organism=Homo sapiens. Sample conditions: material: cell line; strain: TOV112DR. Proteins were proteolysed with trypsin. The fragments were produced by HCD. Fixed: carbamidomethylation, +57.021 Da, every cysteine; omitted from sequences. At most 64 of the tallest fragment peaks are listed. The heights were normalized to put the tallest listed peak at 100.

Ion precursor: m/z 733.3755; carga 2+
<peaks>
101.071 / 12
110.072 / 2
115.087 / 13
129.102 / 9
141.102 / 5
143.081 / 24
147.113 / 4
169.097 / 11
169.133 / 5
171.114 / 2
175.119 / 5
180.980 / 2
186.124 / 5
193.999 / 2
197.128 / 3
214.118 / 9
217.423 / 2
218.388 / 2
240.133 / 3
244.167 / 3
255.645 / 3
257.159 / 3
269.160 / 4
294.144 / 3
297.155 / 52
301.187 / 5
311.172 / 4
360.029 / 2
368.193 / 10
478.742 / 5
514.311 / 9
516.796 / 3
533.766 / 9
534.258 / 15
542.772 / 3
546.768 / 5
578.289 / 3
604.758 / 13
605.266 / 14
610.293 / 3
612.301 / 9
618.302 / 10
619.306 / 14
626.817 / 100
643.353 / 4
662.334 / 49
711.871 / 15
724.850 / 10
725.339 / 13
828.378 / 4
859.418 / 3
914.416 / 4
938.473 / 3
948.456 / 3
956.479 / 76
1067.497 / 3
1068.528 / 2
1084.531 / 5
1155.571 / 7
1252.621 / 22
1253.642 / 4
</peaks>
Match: (carb)-VAPAQPSEEGPGRK
Conf.: 0.99
PTMs: carbamylation on the N-terminus
Monoisotopic mass: 1464.7321 Da
Precursor error: +3.0 ppm
Backbone bonds with an ion: 9 of 13
From protein: Eukaryotic translation initiation factor 4B (EIF4B, P23588)
Order not shown by the fragments: S7-E8, G10-R13
Annotation: y1 at 147.113, y5 at 514.311, y6 at 643.353, y8 at 859.418, y9 at 956.479, y9++ at 478.742, y10 at 1084.531, y10++ at 542.772, y11 at 1155.571, y11++ at 578.289, y12 at 1252.621, y12++ at 626.817, y13++ at 662.334, b1 at 143.081, b2 at 214.118, b3 at 311.172, y1-H2O at 129.102, y9-H2O at 938.473, y10-H2O++ at 533.766, y10-NH3++ at 534.258, y12-NH3++ at 618.302, a1 at 115.087, a2 at 186.124, precursor-NH3++ at 724.850, int. AP-CO at 141.102, int. AP at 169.097, int. APA at 240.133, int. PAQ at 297.155, int. APAQ at 368.193, immonium Q at 101.071